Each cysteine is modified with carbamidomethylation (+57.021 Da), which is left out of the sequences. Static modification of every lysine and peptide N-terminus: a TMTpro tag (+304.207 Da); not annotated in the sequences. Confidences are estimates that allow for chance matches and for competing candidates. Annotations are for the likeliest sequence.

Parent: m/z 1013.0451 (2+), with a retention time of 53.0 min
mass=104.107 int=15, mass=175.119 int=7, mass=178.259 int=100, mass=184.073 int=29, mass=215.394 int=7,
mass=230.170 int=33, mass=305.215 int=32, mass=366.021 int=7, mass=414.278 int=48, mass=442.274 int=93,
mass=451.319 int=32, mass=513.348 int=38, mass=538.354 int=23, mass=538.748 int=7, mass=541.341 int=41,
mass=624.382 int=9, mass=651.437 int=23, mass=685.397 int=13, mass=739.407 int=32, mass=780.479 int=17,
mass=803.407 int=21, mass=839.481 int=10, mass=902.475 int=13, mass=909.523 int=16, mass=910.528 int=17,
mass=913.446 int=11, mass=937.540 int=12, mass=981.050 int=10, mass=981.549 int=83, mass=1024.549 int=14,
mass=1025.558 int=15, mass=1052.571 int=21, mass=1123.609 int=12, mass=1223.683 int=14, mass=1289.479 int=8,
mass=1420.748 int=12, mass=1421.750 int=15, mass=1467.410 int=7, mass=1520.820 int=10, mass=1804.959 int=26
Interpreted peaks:
| m/z | ion |
|---|---|
| 442.274 | b1 |
| 414.278 | a1 |
| 541.341 | b2 |
| 513.348 | a2 |
| 305.215 | tag ion |
| 451.319 | y1 |
| 739.407 | b4-CH4SO |
| 538.354 | y2 |
| 651.437 | y3 |
| 1052.571 | b7-CH4SO |
| 803.407 | b4 |
| 780.479 | y4 |
| 910.528 | y5 iso1 |
| 909.523 | y5 |
| 1421.750 | y10-CH4SO iso1 |
| 1025.558 | y6 iso1 |
| 1024.549 | y6 |
| 902.475 | b5 |
| 1123.609 | y7 |
| 1420.748 | y10-CH4SO |
| 937.540 | b6-CH4SO |
| 981.050 | precursor-CH4SO++ |
| 624.382 | b3-CH4SO |
Best candidate: HVM[Oxidation]DVVDEELSK
Certainty: 99%
Matched intensity: 59%
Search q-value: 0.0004
From protein: Lon protease homolog, mitochondrial (Lonp1, Q8CGK3)
Organism: Mus musculus
Observed mass: 2024.076 Da

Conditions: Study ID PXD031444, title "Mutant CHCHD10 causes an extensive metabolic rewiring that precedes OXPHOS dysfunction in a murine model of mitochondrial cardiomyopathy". The sample was sourced from Mus musculus. The sample: material: heart. Proteolysis was carried out with trypsin. Instrument = Orbitrap Fusion Lumos; fragmentation = HCD.